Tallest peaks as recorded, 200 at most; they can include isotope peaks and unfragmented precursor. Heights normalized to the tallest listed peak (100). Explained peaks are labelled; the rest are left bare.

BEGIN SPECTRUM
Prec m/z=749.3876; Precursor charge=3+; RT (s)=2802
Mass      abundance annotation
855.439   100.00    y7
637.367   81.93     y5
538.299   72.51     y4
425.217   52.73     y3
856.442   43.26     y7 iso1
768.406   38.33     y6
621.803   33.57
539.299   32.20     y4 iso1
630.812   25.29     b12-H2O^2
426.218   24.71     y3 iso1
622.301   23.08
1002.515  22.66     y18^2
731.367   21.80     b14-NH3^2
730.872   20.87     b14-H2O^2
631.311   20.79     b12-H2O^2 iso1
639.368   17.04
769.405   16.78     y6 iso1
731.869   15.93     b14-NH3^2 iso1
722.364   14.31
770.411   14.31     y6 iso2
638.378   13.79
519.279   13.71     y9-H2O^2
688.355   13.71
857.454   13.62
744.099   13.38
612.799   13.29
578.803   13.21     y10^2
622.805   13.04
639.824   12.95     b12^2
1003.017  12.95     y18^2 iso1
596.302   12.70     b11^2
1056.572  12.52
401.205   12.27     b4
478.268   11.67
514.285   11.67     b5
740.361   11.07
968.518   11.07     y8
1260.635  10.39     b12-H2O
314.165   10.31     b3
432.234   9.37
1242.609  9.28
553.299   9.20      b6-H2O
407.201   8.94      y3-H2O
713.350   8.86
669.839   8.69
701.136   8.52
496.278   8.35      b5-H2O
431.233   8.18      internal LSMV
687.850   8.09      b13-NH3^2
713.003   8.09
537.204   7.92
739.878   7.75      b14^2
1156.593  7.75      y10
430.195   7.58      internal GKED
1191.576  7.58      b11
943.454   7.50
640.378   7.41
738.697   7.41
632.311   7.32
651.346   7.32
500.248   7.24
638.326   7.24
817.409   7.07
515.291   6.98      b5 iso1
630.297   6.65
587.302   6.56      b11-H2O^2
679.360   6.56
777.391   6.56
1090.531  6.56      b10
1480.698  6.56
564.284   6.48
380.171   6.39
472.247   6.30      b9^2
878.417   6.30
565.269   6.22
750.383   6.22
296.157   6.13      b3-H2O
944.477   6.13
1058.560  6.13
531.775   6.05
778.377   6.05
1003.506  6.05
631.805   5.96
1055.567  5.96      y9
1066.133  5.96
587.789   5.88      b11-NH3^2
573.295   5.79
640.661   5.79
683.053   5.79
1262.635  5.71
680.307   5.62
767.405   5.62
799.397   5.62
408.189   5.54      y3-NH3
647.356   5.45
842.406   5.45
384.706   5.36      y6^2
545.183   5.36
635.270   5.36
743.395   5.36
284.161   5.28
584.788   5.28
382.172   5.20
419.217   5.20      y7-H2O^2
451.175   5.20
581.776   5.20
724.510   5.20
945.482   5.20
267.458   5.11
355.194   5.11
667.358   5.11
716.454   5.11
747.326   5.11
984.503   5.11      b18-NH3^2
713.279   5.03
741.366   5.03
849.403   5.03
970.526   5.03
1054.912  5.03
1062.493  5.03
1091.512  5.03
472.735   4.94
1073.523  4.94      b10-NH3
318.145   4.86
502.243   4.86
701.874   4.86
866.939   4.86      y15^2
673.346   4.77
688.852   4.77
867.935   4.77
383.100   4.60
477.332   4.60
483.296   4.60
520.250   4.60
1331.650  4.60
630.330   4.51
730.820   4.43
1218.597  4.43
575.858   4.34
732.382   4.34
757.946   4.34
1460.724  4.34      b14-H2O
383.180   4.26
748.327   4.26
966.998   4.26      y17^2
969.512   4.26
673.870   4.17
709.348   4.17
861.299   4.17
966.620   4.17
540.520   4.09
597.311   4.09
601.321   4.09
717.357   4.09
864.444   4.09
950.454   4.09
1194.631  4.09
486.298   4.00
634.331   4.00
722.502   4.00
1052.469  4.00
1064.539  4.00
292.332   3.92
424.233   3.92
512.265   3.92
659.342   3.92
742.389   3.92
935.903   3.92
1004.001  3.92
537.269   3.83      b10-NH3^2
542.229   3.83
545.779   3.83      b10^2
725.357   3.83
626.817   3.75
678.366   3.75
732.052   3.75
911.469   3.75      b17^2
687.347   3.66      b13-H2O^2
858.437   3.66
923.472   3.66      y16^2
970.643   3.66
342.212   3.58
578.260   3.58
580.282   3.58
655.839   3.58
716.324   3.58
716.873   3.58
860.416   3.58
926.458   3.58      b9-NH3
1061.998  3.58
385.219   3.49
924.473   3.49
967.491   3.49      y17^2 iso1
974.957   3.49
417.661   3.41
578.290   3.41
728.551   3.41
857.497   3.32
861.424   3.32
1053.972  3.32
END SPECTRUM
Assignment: ELASLGKEDFTSLSMVLYSR (confidence 99%)
Elemental formula: C99H160N24O33S
Residues whose order the peaks leave open: E1-L2, G6-D9, Y18-R20

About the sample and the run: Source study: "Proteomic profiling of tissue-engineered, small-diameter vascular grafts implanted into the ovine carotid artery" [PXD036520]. The sample was prepared from Ovis aries. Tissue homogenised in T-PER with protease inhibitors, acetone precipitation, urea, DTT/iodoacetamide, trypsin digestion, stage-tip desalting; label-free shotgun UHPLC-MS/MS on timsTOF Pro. Proteins were subjected to digestion with trypsin. Instrument used: timsTOF Pro.